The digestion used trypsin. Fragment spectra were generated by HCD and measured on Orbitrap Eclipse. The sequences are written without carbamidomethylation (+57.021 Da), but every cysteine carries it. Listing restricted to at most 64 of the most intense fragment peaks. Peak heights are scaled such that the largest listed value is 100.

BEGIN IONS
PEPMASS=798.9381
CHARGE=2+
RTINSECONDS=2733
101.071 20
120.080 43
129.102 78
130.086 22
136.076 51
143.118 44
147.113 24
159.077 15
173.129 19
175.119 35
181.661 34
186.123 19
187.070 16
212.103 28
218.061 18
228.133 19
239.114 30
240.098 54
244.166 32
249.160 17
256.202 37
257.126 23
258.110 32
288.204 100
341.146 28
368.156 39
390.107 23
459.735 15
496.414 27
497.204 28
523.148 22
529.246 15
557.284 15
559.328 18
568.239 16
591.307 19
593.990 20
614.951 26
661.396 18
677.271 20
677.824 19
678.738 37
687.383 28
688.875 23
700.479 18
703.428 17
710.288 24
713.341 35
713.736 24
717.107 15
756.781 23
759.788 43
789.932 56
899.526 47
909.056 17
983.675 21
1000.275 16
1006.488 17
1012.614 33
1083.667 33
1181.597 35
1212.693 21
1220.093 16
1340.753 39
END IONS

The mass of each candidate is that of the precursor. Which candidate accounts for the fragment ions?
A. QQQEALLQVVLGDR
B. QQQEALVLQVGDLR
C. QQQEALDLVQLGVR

Choose B, QQQEALVLQVGDLR. Ion matches (b and y): 8 for A, 10 for B and 7 for C.

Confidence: confident
What each peak is:
- 175.119: y1
- 288.204: y2
- 559.328: y5
- 687.383: y6
- 899.526: y8
- 1012.614: y9
- 1083.667: y10
- 1212.693: y11
- 1340.753: y12
- 257.126: b2
- 239.114: b2-H2O
- 240.098: b2-NH3
- 368.156: b3-NH3
- 497.204: b4-NH3
- 568.239: b5-NH3
- 101.071: a1
- 789.932: precursor-H2O++